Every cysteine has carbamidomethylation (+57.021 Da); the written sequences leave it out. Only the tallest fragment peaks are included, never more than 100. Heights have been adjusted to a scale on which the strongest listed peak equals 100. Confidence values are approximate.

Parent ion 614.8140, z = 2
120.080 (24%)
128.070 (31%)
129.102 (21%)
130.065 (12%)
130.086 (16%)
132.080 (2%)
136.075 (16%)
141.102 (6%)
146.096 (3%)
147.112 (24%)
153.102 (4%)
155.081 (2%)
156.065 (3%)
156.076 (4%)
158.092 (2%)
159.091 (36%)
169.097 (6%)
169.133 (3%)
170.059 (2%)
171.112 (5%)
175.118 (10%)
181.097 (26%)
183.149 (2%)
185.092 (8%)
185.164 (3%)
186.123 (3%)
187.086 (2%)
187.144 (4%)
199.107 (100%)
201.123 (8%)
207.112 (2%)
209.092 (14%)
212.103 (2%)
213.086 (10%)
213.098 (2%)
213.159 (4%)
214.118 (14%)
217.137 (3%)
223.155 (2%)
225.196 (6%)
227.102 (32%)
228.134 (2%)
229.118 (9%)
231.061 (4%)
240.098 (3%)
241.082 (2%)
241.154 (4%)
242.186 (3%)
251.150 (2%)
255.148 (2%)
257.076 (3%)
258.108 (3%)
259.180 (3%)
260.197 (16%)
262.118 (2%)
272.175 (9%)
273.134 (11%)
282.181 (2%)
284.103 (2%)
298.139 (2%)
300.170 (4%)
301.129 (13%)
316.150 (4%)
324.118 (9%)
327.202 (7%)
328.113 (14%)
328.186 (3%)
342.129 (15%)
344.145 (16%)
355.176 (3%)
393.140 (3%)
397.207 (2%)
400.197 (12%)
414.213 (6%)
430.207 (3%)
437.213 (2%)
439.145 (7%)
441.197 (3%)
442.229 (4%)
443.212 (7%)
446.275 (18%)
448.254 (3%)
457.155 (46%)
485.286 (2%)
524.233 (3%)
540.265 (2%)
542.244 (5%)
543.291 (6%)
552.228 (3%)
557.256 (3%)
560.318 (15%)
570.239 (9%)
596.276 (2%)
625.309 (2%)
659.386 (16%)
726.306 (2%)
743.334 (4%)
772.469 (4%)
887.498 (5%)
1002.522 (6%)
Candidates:
  (+26)-EADDIVNWLK | 90%
Matched intensity: 70%
Source protein: Protein disulfide-isomerase (P4HB, P07237)
Position in protein: 121-130
Measured neutral mass: 1227.613 Da
Order not shown by the fragments: none
Identified fragments: 147.112 -> y1 +K; 260.197 -> y2 +L; 446.275 -> y3 +W; 560.318 -> y4 +N; 659.386 -> y5 +V; 772.469 -> y6 +I; 887.498 -> y7 +D; 1002.522 -> y8 +D; 156.065 -> b1 +(+26)-E; 227.102 -> b2 +A; 342.129 -> b3 +D; 457.155 -> b4 +D; 570.239 -> b5 +I; 129.102 -> y1-H2O; 130.086 -> y1-NH3; 242.186 -> y2-H2O; 543.291 -> y4-NH3; 209.092 -> b2-H2O; 324.118 -> b3-H2O; 439.145 -> b4-H2O; 552.228 -> b5-H2O; 128.070 -> a1; 199.107 -> a2; 542.244 -> a5; 185.164 -> int. IV-CO; 186.123 -> int. VN-CO; 201.123 -> int. DI-CO; 213.159 -> int. IV; 214.118 -> int. VN; 229.118 -> int. DI; 231.061 -> int. DD; 272.175 -> int. WL-CO; 273.134 -> int. NW-CO; 300.170 -> int. WL; 301.129 -> int. NW; 327.202 -> int. IVN; 328.186 -> int. DIV; 344.145 -> int. DDI; 400.197 -> int. VNW; 414.213 -> int. NWL; 442.229 -> int. DIVN; 443.212 -> int. DDIV; 159.091 -> Imm-W

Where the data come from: The sample comes from Homo sapiens. Digestion was done with trypsin. Spectra were acquired by HCD fragmentation; the instrument was Q Exactive HF.